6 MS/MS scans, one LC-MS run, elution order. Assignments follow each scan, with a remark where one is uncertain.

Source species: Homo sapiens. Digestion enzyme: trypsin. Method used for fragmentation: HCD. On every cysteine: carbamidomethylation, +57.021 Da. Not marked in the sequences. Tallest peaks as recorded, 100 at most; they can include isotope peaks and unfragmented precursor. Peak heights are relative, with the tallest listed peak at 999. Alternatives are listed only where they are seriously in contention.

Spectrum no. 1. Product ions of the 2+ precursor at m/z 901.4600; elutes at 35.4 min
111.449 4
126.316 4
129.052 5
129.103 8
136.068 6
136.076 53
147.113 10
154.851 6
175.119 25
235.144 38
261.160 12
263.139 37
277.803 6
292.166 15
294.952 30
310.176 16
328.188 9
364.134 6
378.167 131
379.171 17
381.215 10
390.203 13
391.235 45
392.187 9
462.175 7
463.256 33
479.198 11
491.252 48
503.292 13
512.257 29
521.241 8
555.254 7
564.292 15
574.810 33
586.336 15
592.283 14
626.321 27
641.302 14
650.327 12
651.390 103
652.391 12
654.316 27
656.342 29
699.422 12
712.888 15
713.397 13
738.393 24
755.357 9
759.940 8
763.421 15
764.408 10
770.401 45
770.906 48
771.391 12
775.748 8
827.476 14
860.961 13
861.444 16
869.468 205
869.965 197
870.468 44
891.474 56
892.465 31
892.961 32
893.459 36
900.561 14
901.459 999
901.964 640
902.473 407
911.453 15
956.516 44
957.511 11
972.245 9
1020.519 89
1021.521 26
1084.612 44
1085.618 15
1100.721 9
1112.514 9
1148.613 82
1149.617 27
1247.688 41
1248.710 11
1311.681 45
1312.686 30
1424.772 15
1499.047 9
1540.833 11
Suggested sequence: YVDLYKEQLM(+15.99)SQIR
Probability correct: 0.99
Intensity explained: 86%; Bonds covered: 10 of 13; Protein: Torsin-3A (TOR3A, Q9H497); Protein's organism: Homo sapiens
Ion assignments:
* 175.119 = y1
* 503.292 = y4
* 650.327 = y5
* 763.421 = y6
* 891.474 = y7
* 1020.519 = y8
* 1148.613 = y9
* 574.810 = y9^2
* 1311.681 = y10
* 656.342 = y10^2
* 1424.772 = y11
* 712.888 = y11^2
* 770.401 = y12^2
* 263.139 = b2
* 378.167 = b3
* 491.252 = b4
* 654.316 = b5
* 911.453 = b7
* 586.336 = y5-CH4SO
* 699.422 = y6-CH4SO
* 827.476 = y7-CH4SO
* 956.516 = y8-CH4SO
* 1084.612 = y9-CH4SO
* 764.408 = b6-H2O
* 235.144 = a2
* 463.256 = a4
* 626.321 = a5
* 869.468 = p-CH4SO^2
* 892.465 = p-H2O^2
* 901.459 = p^2
* 292.166 = int(YK)
* 328.188 = int(VDL)
* 136.076 = Y immonium
* 379.171 = b3 iso1
* 770.906 = y12^2 iso1
* 869.965 = p-CH4SO^2 iso1
* 870.468 = p-CH4SO^2 iso2
* 892.961 = p-H2O^2 iso1
* 893.459 = p-H2O^2 iso2
* 901.964 = p^2 iso1
* 902.473 = p^2 iso2
* 957.511 = y8-CH4SO iso1
* 1021.521 = y8 iso1
* 1085.618 = y9-CH4SO iso1
* 1149.617 = y9 iso1
* 1312.686 = y10 iso1

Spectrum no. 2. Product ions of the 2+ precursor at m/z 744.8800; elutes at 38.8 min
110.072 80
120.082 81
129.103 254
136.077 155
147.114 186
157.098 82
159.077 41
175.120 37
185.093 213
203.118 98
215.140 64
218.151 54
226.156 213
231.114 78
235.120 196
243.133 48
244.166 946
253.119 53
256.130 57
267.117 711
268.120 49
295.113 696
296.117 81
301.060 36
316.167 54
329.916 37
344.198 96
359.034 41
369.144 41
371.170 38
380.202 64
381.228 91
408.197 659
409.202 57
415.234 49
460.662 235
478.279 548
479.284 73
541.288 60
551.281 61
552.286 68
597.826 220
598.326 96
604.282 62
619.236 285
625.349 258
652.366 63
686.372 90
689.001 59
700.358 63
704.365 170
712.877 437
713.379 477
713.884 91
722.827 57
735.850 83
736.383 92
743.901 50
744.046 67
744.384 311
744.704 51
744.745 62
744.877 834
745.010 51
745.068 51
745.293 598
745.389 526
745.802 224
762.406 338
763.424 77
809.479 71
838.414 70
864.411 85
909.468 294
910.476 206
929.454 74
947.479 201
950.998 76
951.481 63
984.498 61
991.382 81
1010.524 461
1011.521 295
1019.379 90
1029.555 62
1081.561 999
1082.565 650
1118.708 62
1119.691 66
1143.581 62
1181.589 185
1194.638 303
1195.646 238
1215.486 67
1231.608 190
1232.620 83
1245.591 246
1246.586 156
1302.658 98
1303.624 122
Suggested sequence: M(+15.99)FIATFHFPHPK
Probability correct: 0.99
Intensity explained: 67%; Bonds covered: 10 of 11; Protein: Torsin-3A (TOR3A, Q9H497); Protein's organism: Homo sapiens
Ion assignments:
* 147.114 = y1
* 244.166 = y2
* 381.228 = y3
* 478.279 = y4
* 625.349 = y5
* 762.406 = y6
* 909.468 = y7
* 1010.524 = y8
* 1081.561 = y9
* 541.288 = y9^2
* 1194.638 = y10
* 597.826 = y10^2
* 295.113 = b2
* 408.197 = b3
* 864.411 = b7
* 1245.591 = b10
* 129.103 = y1-H2O
* 226.156 = y2-H2O
* 231.114 = b2-CH4SO
* 344.198 = b3-CH4SO
* 415.234 = b4-CH4SO
* 947.479 = b8-CH4SO
* 1181.589 = b10-CH4SO
* 267.117 = a2
* 380.202 = a3
* 712.877 = p-CH4SO^2
* 744.877 = p^2
* 235.120 = int(PH)
* 110.072 = H immonium
* 120.082 = F immonium
* 268.120 = a2 iso1
* 296.117 = b2 iso1
* 409.202 = b3 iso1
* 479.284 = y4 iso1
* 598.326 = y10^2 iso1
* 713.379 = p-CH4SO^2 iso1
* 713.884 = p-CH4SO^2 iso2
* 910.476 = y7 iso1
* 1011.521 = y8 iso1
* 1082.565 = y9 iso1
* 1195.646 = y10 iso1
* 1246.586 = b10 iso1

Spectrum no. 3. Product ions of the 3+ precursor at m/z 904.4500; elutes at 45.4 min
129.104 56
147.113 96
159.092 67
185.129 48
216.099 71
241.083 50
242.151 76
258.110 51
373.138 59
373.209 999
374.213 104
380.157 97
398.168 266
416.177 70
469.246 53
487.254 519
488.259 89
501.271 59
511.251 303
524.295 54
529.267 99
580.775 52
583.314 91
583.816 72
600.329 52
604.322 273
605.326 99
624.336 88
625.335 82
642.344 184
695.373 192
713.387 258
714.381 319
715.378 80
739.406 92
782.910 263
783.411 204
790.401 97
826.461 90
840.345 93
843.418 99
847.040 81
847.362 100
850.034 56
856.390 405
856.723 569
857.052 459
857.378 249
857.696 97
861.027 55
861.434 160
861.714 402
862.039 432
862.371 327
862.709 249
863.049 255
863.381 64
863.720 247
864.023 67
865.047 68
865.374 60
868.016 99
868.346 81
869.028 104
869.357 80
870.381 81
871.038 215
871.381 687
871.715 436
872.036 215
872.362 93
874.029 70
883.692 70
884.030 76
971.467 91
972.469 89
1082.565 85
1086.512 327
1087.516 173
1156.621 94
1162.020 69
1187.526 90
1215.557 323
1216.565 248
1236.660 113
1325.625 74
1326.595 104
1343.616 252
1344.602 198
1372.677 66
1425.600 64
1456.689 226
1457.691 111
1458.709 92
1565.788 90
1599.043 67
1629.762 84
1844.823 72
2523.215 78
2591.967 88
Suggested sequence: EAGSALLALQQTALQ(+0.98)EDQENINPEK
Probability correct: 0.60
Alternative assignments: EAGSALLALQQTALQEDQENINPEK as its M+1 isotope - 0.25; EAGSALLALQQ(+0.98)TALQEDQENINPEK - 0.05; EAGSALLALQ(+0.98)QTALQEDQENINPEK - 0.05
Protein: Cyclin-A2 (CCNA2, P20248); Protein's organism: Homo sapiens
Ion assignments (best match):
* 147.113 = y1
* 373.209 = y3
* 487.254 = y4
* 600.329 = y5
* 714.381 = y6
* 843.418 = y7
* 971.467 = y8
* 1086.512 = y9
* 1215.557 = y10
* 1344.602 = y11
* 1629.762 = y14
* 861.434 = y24^3
* 258.110 = b3
* 416.177 = b5
* 529.267 = b6
* 642.344 = b7
* 713.387 = b8
* 826.461 = b9
* 1082.565 = b11
* 129.104 = y1-H2O
* 469.246 = y4-H2O
* 583.314 = y5-NH3
* 1326.595 = y11-H2O
* 398.168 = b5-H2O
* 511.251 = b6-H2O
* 624.336 = b7-H2O
* 695.373 = b8-H2O
* 1236.660 = b13-H2O
* 501.271 = a6
* 185.129 = int(AL)
* 216.099 = int(AGS)
* 242.151 = int(LQ)
* 373.138 = int(EDQ)
* 374.213 = y3 iso1
* 488.259 = y4 iso1
* 715.378 = y6 iso1
* 972.469 = y8 iso1
* 1087.516 = y9 iso1
* 1216.565 = y10 iso1

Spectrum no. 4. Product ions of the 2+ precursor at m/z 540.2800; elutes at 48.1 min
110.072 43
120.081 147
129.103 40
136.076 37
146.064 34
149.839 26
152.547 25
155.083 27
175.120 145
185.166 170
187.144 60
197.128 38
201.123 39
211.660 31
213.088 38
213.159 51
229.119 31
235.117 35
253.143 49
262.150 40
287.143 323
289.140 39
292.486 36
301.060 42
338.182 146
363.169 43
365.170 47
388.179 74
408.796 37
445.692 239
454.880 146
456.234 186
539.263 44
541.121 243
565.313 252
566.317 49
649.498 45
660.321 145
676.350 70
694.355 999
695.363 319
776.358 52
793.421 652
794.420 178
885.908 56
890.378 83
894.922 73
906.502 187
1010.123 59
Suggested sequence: (+42.01)-MLVENLYR
Probability correct: 0.99
Intensity explained: 62%; Bonds covered: 6 of 7; Protein: Torsin-3A (TOR3A, Q9H497); Protein's organism: Homo sapiens
Ion assignments:
* 175.120 = y1
* 338.182 = y2
* 565.313 = y4
* 694.355 = y5
* 793.421 = y6
* 906.502 = y7
* 287.143 = b2
* 676.350 = y5-H2O
* 146.064 = a1
* 185.166 = int(LV-CO)
* 201.123 = int(VE-CO)
* 213.159 = int(LV)
* 229.119 = int(VE)
* 136.076 = Y immonium
* 566.317 = y4 iso1
* 695.363 = y5 iso1
* 794.420 = y6 iso1

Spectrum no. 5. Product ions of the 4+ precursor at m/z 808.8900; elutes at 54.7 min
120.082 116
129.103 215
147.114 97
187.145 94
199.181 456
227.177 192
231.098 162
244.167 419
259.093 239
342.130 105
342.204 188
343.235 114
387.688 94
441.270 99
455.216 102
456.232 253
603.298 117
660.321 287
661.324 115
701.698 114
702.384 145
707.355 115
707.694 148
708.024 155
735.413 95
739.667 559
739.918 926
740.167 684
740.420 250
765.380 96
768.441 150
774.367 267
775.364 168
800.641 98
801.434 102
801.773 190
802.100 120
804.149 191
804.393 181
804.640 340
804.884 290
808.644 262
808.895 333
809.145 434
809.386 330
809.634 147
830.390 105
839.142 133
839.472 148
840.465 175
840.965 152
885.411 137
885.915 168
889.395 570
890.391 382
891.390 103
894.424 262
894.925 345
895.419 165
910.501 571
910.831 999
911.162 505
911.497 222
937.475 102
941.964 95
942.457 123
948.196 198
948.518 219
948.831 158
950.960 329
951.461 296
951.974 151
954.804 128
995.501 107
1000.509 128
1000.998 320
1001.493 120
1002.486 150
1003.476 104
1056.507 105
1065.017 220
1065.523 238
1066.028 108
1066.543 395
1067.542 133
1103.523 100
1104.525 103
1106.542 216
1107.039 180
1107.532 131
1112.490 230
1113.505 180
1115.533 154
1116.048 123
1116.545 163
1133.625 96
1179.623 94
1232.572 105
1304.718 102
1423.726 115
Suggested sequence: EEITMEHLEPHLQAEIVETIDNGFGHSR as its M+1 isotope
Probability correct: 0.90
Intensity explained: 47%; Bonds covered: 12 of 27; Protein: Torsin-3A (TOR3A, Q9H497); Protein's organism: Homo sapiens
Ion assignments:
* 456.232 = y4
* 603.298 = y5
* 660.321 = y6
* 774.367 = y7
* 387.688 = y7^2
* 889.395 = y8
* 1002.486 = y9
* 1103.523 = y10
* 1232.572 = y11
* 707.355 = y19^3
* 259.093 = b2
* 1112.490 = b9
* 894.424 = b15^2
* 950.960 = b16^2
* 1000.509 = b17^2
* 1065.017 = b18^2
* 1115.533 = b19^2
* 1003.476 = y18-NH3^2
* 1116.048 = y20-H2O^2
* 455.216 = b4-H2O
* 885.411 = b15-H2O^2
* 885.915 = b15-NH3^2
* 941.964 = b16-H2O^2
* 942.457 = b16-NH3^2
* 1056.507 = b18-NH3^2
* 1106.542 = b19-H2O^2
* 231.098 = a2
* 804.149 = p-H2O^4
* 804.393 = p-NH3^4
* 808.644 = p^4
* 342.204 = int(EIV)
* 120.082 = F immonium
* 661.324 = y6 iso1
* 707.694 = y19^3 iso1
* 708.024 = y19^3 iso2
* 775.364 = y7 iso1
* 804.640 = p-NH3^4 iso1
* 804.884 = p-NH3^4 iso2
* 808.895 = p^4 iso1
* 809.145 = p^4 iso2
* 890.391 = y8 iso1
* 891.390 = y8 iso2
* 894.925 = b15^2 iso1
* 895.419 = b15^2 iso2
* 951.461 = b16^2 iso1
* 1065.523 = b18^2 iso1
* 1066.028 = b18^2 iso2
* 1104.525 = y10 iso1
* 1107.039 = b19-H2O^2 iso1
* 1107.532 = b19-H2O^2 iso2
* 1116.545 = y20-H2O^2 iso1

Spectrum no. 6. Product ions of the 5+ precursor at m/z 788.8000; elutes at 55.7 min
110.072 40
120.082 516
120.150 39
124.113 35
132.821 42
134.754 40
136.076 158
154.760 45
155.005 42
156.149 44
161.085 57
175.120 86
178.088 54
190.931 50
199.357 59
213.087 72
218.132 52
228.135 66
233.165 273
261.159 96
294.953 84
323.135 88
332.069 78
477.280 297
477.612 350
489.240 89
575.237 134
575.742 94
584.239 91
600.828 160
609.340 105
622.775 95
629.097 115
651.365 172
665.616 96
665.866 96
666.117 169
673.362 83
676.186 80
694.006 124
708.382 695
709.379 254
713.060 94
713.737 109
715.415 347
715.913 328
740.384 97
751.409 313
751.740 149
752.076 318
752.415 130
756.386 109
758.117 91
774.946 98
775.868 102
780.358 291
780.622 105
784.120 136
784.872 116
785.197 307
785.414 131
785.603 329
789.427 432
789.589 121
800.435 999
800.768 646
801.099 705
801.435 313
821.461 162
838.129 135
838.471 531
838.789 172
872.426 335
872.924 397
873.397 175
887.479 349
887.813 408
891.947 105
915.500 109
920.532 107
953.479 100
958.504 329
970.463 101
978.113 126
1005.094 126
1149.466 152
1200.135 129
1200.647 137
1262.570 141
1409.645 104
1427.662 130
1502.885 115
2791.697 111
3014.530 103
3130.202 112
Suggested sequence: (+42.01)-ETQQLCHQTLFIFDEAEKLHPGLLEVLGPHLER
Probability correct: 0.90
Intensity explained: 44%; Bonds covered: 10 of 32; Protein: Torsin-3A (TOR3A, Q9H497); Protein's organism: Homo sapiens
Ion assignments:
* 175.120 = y1
* 651.365 = y5
* 708.382 = y6
* 821.461 = y7
* 920.532 = y8
* 715.415 = y13^2
* 477.280 = y13^3
* 713.060 = y19^3
* 751.409 = y20^3
* 1200.135 = y21^2
* 800.435 = y21^3
* 838.129 = y22^3
* 774.946 = y14-H2O^2
* 785.197 = p-H2O^5
* 785.414 = p-NH3^5
* 110.072 = H immonium
* 120.082 = F immonium
* 477.612 = y13^3 iso1
* 715.913 = y13^2 iso1
* 751.740 = y20^3 iso1
* 752.076 = y20^3 iso2
* 752.415 = y20^3 iso3
* 800.768 = y21^3 iso1
* 801.099 = y21^3 iso2
* 801.435 = y21^3 iso3